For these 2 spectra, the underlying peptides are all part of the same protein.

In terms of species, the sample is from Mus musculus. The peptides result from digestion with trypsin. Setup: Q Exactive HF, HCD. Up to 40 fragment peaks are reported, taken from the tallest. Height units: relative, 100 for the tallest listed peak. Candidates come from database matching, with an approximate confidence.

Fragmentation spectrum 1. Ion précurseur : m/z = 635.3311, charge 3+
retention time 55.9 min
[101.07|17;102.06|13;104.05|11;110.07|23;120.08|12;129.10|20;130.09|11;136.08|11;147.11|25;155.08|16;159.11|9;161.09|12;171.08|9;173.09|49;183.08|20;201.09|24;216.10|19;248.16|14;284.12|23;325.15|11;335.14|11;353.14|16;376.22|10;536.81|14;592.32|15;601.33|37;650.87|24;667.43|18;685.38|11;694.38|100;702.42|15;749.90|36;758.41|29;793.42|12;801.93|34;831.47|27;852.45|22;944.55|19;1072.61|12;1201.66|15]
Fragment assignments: 694.38: y12^2+, 173.09: a2, 601.33: y10^2+, 749.90: y13-17^2+, 801.93: y14^2+, 758.41: y13^2+, 831.47: y7, 147.11: y1, 201.09: b2, 650.87: y11^2+, 284.12: b3-18, 852.45: y15^2+, 129.10: y1-18, 183.08: b2-18, 944.55: y8, 216.10: internal-SQ, 101.07: Q immonium, 702.42: y6, 592.32: y10-18^2+, 1201.66: y10, 536.81: y9^2+, 248.16: y2, 102.06: a1, 1072.61: y9, 793.42: y14-17^2+, 130.09: y1-17, 685.38: y12-18^2+, 376.22: y3
Best match: EATSQSVEQLEARVQTK [high, 99%]

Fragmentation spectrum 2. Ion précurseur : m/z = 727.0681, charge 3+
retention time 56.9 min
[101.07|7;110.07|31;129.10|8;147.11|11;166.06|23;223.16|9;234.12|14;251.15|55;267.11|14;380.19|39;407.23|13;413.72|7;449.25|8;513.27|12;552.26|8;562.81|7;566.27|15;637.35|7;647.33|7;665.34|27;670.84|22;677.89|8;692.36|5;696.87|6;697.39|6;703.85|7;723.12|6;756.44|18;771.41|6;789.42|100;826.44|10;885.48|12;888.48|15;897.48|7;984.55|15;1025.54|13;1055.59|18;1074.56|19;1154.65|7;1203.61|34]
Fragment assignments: 756.44: y7, 1055.59: y10, 888.48: b16^2+, 984.55: y9, 1025.54: b9, 885.48: y8, 513.27: b9^2+, 147.11: y1, 826.44: b7, 129.10: y1-18, 449.25: b8^2+, 897.48: b8, 413.72: b7^2+, 562.81: b10^2+, 101.07: a1, 1154.65: y11
Best match: QRVAELEAQVAVEPVRAGEK [high, 99%]
Likely interfering peptide: IHEWVPPSTPYK, 2+, precursor 727.38. Ions: 251.15: b2, 380.19: b3, 407.23: y3, 566.27: b4, 665.34: b5, 692.36: y6, 789.42: y7, 1074.56: y9, 1203.61: y10

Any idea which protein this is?
Homer protein homolog 3 (Homer3, Q99JP6).

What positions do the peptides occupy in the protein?
QRVAELEAQVAVEPVRAGEK (229-248), EATSQSVEQLEARVQTK (249-265).

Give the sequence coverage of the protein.
10%, that is 37 of 356 residues.